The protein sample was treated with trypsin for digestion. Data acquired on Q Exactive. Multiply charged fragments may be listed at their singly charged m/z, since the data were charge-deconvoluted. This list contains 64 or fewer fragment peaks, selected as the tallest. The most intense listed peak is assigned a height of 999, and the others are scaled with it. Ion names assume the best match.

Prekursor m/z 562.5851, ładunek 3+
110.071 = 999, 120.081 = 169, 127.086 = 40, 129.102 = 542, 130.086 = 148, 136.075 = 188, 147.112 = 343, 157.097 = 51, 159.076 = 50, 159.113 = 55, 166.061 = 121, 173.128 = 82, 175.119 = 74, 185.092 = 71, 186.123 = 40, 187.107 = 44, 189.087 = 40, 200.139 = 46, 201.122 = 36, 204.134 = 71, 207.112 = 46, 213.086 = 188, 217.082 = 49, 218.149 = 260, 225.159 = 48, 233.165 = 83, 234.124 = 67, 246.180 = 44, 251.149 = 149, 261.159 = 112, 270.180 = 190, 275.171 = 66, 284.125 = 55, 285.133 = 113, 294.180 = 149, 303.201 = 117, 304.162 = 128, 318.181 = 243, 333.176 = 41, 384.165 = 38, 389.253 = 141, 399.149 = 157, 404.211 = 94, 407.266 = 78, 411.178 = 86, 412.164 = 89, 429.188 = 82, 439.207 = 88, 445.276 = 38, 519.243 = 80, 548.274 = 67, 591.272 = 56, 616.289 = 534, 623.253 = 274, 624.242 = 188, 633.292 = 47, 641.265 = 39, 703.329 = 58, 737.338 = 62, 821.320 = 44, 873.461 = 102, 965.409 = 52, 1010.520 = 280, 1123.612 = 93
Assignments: 110.071 = imm H | 129.102 = y1-H2O | 130.086 = y1-NH3 | 136.075 = imm Y | 147.112 = y1 | 157.097 = internal SP-CO | 185.092 = internal SP | 200.139 = y2-H2O | 201.122 = y2-NH3 | 213.086 = internal PD | 218.149 = y2 | 284.125 = internal PDA | 333.176 = y3 | 399.149 = internal PDAD | 404.211 = y4 | 411.178 = b3-H2O | 412.164 = b3-NH3 | 429.188 = b3 | 519.243 = y5 | 616.289 = y6 | 623.253 = b5-H2O | 624.242 = b5-NH3 | 641.265 = b5 | 703.329 = y7 | 965.409 = b8-H2O
Candidate sequences:
1. QYHPDINDSPDADAK [near certain]
Modified residues: none; Formula: C71H104N20O28; Calculated mass: 1684.7329 Da; Mass error: +0.3 ppm; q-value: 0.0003; Neutral mass: 1684.733 Da; Order not fixed by the main ion series: Q1-H3, P4-D5, I6-D8